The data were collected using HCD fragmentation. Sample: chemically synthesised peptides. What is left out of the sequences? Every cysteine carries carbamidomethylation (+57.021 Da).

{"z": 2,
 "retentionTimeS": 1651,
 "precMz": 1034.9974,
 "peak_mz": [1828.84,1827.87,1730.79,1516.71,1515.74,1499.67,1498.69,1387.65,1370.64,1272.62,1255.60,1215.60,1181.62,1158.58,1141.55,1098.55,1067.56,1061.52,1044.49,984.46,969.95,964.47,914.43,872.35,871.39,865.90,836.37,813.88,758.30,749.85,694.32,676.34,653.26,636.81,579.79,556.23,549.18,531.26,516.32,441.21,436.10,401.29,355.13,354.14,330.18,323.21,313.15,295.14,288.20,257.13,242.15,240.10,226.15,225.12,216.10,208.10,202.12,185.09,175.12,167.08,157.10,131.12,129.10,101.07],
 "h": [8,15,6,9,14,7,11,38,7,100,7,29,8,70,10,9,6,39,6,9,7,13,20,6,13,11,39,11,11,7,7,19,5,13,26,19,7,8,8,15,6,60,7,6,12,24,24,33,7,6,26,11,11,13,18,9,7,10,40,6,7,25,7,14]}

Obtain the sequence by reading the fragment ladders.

For the precursor at m/z 1034.9974 in charge state 2+, the neutral mass is 2067.980 Da.

y ions, from the C-terminus, starting at water plus a proton (19.018):
y1 175.12: +156.10 = R
y2 288.20: +113.08 = L/I
y3 401.29: +113.09 = L/I
y4 516.32: +115.03 = D
y5 676.34: +160.02 = C(+57.02)
y6 836.37: +160.03 = C(+57.02)
y7 964.47: +128.10 = K
y8 1061.52: +97.05 = P
y9 1158.58: +97.06 = P
y10 1215.60: +57.02 = G
y11 1272.62: +57.02 = G
y12 1387.65: +115.03 = D
y ion 1730.79: +343.14 = a gap (residues unknown)
Gap between the last y ion and the whole peptide (MH+): 338.20 = a gap (residues unknown)

Partial sequence: <gap 338.20><gap 343.14>DGGPPKCCDLLR. Any L could be I.

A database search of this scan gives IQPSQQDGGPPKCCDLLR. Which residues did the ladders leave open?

338.20: IQP, 338.195 by calculation
343.14: SQQ, 343.149 by calculation
Whole peptide: calculated 2067.983 Da, measured 2067.980.

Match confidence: secure, 99%
Peak annotations: 101.07 -> imm. Q; 157.10 -> PS-CO internal; 167.08 -> PS-H2O internal; 175.12 -> y1; 185.09 -> PS internal; 216.10 -> SQ internal; 225.12 -> b2-NH3; 226.15 -> PK internal; 242.15 -> b2; 257.13 -> QQ internal; 288.20 -> y2; 295.14 -> QPS-H2O internal; 313.15 -> QPS internal; 323.21 -> PPK internal; 401.29 -> y3; 436.10 -> CCD internal; 441.21 -> QPSQ internal; 516.32 -> y4; 549.18 -> CCDL internal; 556.23 -> PSQQD internal; 579.79 -> y9++; 636.81 -> y11++; 676.34 -> y5; 694.32 -> y12++; 749.85 -> y13-NH3++; 758.30 -> PPKCCD internal; 813.88 -> y14-NH3++; 836.37 -> y6; 865.90 -> y15++; 914.43 -> y16++; 964.47 -> y7; 969.95 -> y17-NH3++; 1044.49 -> y8-NH3; 1061.52 -> y8; 1141.55 -> y9-NH3; 1158.58 -> y9; 1215.60 -> y10; 1255.60 -> y11-NH3; 1272.62 -> y11; 1387.65 -> y12; 1498.69 -> y13-NH3; 1730.79 -> y15